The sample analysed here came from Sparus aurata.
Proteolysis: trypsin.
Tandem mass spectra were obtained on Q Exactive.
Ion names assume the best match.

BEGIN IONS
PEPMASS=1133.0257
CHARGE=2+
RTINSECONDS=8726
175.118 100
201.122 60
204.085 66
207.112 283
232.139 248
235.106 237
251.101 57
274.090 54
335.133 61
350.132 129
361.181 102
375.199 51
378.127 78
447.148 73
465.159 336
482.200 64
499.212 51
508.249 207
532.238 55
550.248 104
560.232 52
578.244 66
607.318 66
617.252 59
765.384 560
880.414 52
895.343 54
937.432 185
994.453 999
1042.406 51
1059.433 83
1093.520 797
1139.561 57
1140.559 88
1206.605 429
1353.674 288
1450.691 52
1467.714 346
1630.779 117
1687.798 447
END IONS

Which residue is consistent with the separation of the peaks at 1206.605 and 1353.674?
The residue mass of phenylalanine (F) is 147.068, which matches the gap of 147.069.

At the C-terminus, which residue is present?
R = arginine.

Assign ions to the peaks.
175.12 -> y1+; 232.14 -> y2+; 361.18 -> y3+; 508.25 -> y4+; 607.32 -> y5+; 765.38 -> y7+; 880.41 -> y8+; 937.43 -> y9+; 994.45 -> y10+; 1093.52 -> y11+; 1206.61 -> y12+; 1353.67 -> y13+; 1467.71 -> y14+; 1630.78 -> y15+; 1687.80 -> y16+; 235.11 -> b2+; 350.13 -> b3+; 465.16 -> b4+; 578.24 -> b5+; 1059.43 -> b9+; 1450.69 -> y14-NH3+; 447.15 -> b4-H2O+; 560.23 -> b5-H2O+; 617.25 -> b6-H2O+; 895.34 -> b8-NH3+; 1042.41 -> b9-NH3+; 207.11 -> a2+; 550.25 -> a5+; 201.12 -> int TV; 335.13 -> int GYN; 375.20 -> int NFI; 378.13 -> int FDD; 482.20 -> int GYNF

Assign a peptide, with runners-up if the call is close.
* SFDDIGYNFIVGGDGTVFEGR 0.99

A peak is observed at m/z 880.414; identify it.
Assignment for m/z 880.414: y8+, i.e. the last 8 residues (DGTVFEGR), charge 1+.

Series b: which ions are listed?
b2, b3, b4, b5 and b9.

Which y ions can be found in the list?
y1, y2, y3, y4, y5, y7, y8, y9, y10, y11, y12, y13, y14, y15 and y16.